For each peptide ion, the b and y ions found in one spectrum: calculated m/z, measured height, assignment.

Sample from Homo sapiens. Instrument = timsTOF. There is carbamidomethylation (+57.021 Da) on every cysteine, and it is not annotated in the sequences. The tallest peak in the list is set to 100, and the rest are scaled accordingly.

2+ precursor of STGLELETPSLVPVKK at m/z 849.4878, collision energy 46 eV
[246.108,59] [b3+]  [275.208,35] [y2+]  [359.193,100] [b4+]  [374.276,27] [y3+]  [471.329,78] [y4+]  [488.235,23] [b5+]  [570.397,48] [y5+]  [601.319,38] [b6+]  [730.362,21] [b7+]  [770.513,41] [y7+]
[831.409,15] [b8+]  [867.566,84] [y8+]  [968.614,5] [y9+]  [1015.494,34] [b10+]  [1097.656,27] [y10+]  [1210.741,31] [y11+]  [1227.647,16] [b12+]

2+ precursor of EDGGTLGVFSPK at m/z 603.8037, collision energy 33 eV
[244.166,25] [y2+]  [331.198,52] [y3+]  [478.266,38] [y4+]  [577.334,39] [y5+]  [634.356,100] [y6+]  [747.440,33] [y7+]  [848.488,16] [y8+]  [962.531,6] [y10+]  [1077.557,15] [y11+]

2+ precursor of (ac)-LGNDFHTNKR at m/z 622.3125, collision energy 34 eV
[303.214,19] [y2+]  [417.257,38] [y3+]  [518.305,45] [y4+]  [589.262,58] [b5+]  [655.363,100] [y5+]  [802.432,53] [y6+]  [917.459,18] [y7+]  [941.411,39] [b8+]  [1069.506,19] [b9+]

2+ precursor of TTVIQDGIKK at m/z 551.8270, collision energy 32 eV
[302.171,50] [b3+]  [445.313,36] [y4+]  [560.340,26] [y5+]  [688.399,100] [y6+]  [801.483,39] [y7+]  [900.551,84] [y8+]  [1001.599,9] [y9+]

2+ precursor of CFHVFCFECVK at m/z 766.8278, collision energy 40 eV
[246.181,54] [y2+]  [406.212,34] [y3+]  [445.165,100] [b3+]  [535.254,38] [y4+]  [544.234,67] [b4+]  [682.323,22] [y5+]  [691.302,63] [b5+]  [842.354,26] [y6+]  [851.333,37] [b6+]  [989.422,54] [y7+]
[998.401,23] [b7+]  [1088.490,26] [y8+]  [1127.444,22] [b8+]  [1225.549,29] [y9+]

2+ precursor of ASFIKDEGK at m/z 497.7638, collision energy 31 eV
[333.177,15] [y3+]  [419.229,100] [b4+]  [448.204,52] [y4+]  [576.299,63] [y5+]  [689.383,39] [y6+]  [836.451,11] [y7+]

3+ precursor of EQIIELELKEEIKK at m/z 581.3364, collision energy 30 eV
[388.292,15] [y3+]  [565.345,33] [y9++]  [613.319,15] [b5+]  [613.337,15] [b10++]  [629.866,100] [y10++]  [646.377,4] [y5+]  [686.408,24] [y11++]  [742.950,52] [y12++]  [774.472,37] [y6+]  [798.448,30] [b13++]
[806.980,24] [y13++]  [887.556,19] [y7+]  [1016.599,26] [y8+]  [1129.683,4] [y9+]  [1258.725,27] [y10+]

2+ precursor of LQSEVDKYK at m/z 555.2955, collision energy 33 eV
[310.176,39] [y2+]  [438.271,57] [y3+]  [553.298,41] [y4+]  [652.366,67] [y5+]  [781.409,61] [y6+]  [868.441,100] [y7+]  [963.478,43] [b8+]  [996.500,20] [y8+]

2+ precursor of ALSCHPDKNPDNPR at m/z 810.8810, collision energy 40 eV
[569.250,73] [b5+]  [598.294,80] [y5+]  [712.337,100] [y6+]  [781.330,83] [b7+]  [909.425,93] [b8+]  [1052.512,68] [y9+]

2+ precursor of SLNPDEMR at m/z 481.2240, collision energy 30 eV
[306.159,19] [y2+]  [315.166,14] [b3+]  [435.202,14] [y3+]  [550.229,18] [y4+]  [647.282,100] [y5+]  [761.325,38] [y6+]

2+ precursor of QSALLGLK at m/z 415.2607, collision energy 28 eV
[317.218,100] [y3+]  [430.302,79] [y4+]  [543.386,55] [y5+]  [614.424,57] [y6+]  [683.409,56] [b7+]

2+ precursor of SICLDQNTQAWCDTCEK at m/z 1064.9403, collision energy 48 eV
[537.234,20] [y4+]  [589.265,67] [b5+]  [652.261,100] [y5+]  [812.291,63] [y6+]  [831.367,75] [b7+]  [932.414,33] [b8+]  [998.371,62] [y7+]  [1069.408,14] [y8+]  [1197.466,56] [y9+]  [1317.589,37] [b11+]

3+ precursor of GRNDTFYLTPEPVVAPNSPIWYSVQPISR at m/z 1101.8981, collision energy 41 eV
[262.151,26] [y2+]  [375.235,21] [y3+]  [443.200,42] [b4+]  [472.288,35] [y4+]  [544.247,26] [b5+]  [568.298,27] [y9++]  [600.346,33] [y5+]  [673.367,51] [y11++]  [691.316,41] [b6+]  [696.333,27] [b12++]
[699.415,35] [y6+]  [716.883,32] [y12++]  [745.867,55] [b13++]  [786.447,22] [y7+]  [795.402,33] [b14++]  [822.431,100] [y14++]  [830.920,51] [b15++]  [857.949,33] [y15++]  [907.483,10] [y16++]  [949.510,16] [y8+]
[967.463,28] [b8+]  [979.984,12] [b18++]  [1005.544,35] [y18++]  [1028.510,55] [b19++]  [1068.511,21] [b9+]  [1085.052,13] [b20++]  [1118.592,34] [y20++]  [1135.589,40] [y9+]  [1165.564,28] [b10+]  [1169.115,36] [y21++]
[1178.092,27] [b21++]  [1248.674,28] [y10+]  [1259.624,24] [b22++]  [1294.606,25] [b11+]  [1303.140,24] [b23++]  [1345.726,18] [y11+]  [1352.674,13] [b24++]  [1589.796,15] [b14+]  [1660.833,12] [b15+]

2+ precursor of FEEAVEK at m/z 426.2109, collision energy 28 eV
[276.155,78] [y2+]  [277.118,43] [b2+]  [375.224,80] [y3+]  [406.161,45] [b3+]  [446.261,75] [y4+]  [575.304,65] [y5+]  [704.346,100] [y6+]  [705.309,35] [b6+]